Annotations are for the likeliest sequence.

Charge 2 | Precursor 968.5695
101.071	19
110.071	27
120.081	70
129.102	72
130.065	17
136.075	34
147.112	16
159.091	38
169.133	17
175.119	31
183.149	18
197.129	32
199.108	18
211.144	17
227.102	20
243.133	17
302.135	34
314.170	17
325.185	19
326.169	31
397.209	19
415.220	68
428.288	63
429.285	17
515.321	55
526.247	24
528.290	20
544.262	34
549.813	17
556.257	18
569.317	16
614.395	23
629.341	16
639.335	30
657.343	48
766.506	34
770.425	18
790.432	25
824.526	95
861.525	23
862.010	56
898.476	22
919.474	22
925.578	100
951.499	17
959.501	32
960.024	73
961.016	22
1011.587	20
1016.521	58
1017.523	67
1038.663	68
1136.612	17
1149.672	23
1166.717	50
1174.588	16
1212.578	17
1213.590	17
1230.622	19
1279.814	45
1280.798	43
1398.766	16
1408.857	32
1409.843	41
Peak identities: {"101.071": "immonium Q", "129.102": "y1-H2O", "147.112": "y1", "183.149": "internal PI-CO", "197.129": "b2-H2O", "199.108": "internal TP", "211.144": "internal PI", "243.133": "internal LE", "302.135": "internal TEA", "314.170": "internal EAL", "326.169": "b3-H2O", "397.209": "b4-H2O", "415.220": "b4", "428.288": "y4", "515.321": "y5", "614.395": "y6", "639.335": "b6-H2O", "657.343": "b6", "770.425": "b7", "824.526": "y8", "898.476": "b8", "925.578": "y9", "1011.587": "b9", "1038.663": "y10", "1149.672": "y11-NH3", "1166.717": "y11", "1279.814": "y12", "1408.857": "y13"}
First choice: ITEALELQITPIVSPLAK
Probability: 99%
Modified residues: none | Formula: C89H154N20O27 | Theoretical neutral mass: 1935.1292 Da | Precursor mass error: -2.5 ppm | Matched intensity: 51% | Bond coverage: 11 of 17 | Protein match: Acetylglutamate kinase (argB, B2URE3) | Neutral mass: 1935.124 Da

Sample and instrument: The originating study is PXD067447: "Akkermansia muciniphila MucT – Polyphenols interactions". The sample was taken from Akkermansia muciniphila ATCC BAA-835. Recorded for this sample: strain: MucT (ATCC BAA-835); material: cells; medium: basal medium; treatment: vehicle control; time: 21 h. Cleavage enzyme: trypsin. Instrument and fragmentation method: Orbitrap Exploris 480, HCD.